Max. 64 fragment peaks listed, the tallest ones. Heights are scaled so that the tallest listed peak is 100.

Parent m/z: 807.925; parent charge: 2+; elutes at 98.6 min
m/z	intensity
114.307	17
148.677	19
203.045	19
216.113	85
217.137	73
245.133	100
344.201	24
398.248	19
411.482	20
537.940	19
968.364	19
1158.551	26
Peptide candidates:
1. MIVILDNGGQYVHR, 0.60
Neutral mass: 1613.835 Da
Fragment matches: y10 (1158.551), b2 (245.133), b3 (344.201), a2 (217.137)

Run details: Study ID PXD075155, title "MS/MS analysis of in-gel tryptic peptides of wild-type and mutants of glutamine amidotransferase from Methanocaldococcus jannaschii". The sample originates from Methanocaldococcus jannaschii. Sample details: material: purified recombinant glutamine amidotransferase, in-gel tryptic peptides; genotype: D110N substitution. Digested with trypsin. The instrument in this experiment was Q Exactive HF.